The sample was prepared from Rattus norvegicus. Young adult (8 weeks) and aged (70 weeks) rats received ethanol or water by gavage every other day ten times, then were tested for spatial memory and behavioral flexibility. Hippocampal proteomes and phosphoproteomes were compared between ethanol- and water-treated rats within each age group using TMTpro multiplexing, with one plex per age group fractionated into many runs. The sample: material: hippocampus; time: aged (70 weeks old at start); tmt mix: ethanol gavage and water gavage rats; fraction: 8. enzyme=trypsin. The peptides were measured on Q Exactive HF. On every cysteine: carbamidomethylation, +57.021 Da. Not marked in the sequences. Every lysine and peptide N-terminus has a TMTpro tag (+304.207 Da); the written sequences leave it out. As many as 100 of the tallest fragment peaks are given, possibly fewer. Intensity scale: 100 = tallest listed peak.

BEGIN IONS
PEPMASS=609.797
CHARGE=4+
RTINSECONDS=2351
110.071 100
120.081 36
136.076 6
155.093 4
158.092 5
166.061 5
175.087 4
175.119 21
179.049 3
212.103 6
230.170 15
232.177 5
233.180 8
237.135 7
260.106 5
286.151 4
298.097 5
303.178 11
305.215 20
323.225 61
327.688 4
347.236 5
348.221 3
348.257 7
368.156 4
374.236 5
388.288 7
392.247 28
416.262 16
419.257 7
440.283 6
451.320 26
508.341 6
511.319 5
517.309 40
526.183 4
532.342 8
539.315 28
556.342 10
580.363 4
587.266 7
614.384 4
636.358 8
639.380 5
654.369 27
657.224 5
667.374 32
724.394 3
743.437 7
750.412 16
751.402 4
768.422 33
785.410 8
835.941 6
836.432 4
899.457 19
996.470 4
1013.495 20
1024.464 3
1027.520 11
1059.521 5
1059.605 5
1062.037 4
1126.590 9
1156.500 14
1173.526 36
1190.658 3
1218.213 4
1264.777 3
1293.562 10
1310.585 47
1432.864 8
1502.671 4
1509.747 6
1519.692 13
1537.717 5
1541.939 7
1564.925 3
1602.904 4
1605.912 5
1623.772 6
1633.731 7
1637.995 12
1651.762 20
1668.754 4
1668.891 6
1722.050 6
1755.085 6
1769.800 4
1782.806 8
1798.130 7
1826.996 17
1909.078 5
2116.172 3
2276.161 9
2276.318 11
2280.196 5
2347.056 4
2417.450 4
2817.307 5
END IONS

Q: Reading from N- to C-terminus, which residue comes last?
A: The residue is arginine (R).

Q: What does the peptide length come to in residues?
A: A total of 18 residues.

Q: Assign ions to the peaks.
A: 175.119 y1 +R; 303.178 y3 +GA; 416.262 y4 +L; 517.309 y5 +T; 654.369 y6 +H; 327.688 y6²⁺; 785.410 y7 +M; 1013.495 y9 +NN; 1173.526 y10 +C; 587.266 y10²⁺; 1310.585 y11 +H; 1668.754 y14 +MQV; 1769.800 y15 +T; 392.247 b1 +S; 539.315 b2 +F; 667.374 b3 +Q; 768.422 b4 +T; 899.457 b5 +M; 1027.520 b6 +Q; 1126.590 b7 +V; 1537.717 b10 +HCN; 1651.762 b11 +N; 1782.806 b12 +M; 158.092 y1-NH3; 286.151 y3-NH3; 636.358 y6-H2O; 996.470 y9-NH3; 1156.500 y10-NH3; 1293.562 y11-NH3; 750.412 b4-H2O; 751.402 b4-NH3; 511.319 a2; 639.380 a3; 1623.772 a11; 237.135 int. VH; 260.106 int. MQ; 298.097 int. HC; 526.183 int. HCNN; 110.071 imm H; 120.081 imm F; 305.215 whole tag

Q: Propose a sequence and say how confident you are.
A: SFQTMQVHCNNMHTLGAR - 99%

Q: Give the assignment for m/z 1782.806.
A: The ion observed at m/z 1782.806 is b12. It represents the first 12 residues (SFQTMQVHCNNM), charge 1+.

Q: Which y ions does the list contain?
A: y1, y3, y4, y5, y6, y7, y9, y10, y11, y14 and y15.

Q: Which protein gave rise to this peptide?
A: Epithelial discoidin domain-containing receptor 1 (Ddr1, Q63474), residues 280 to 297.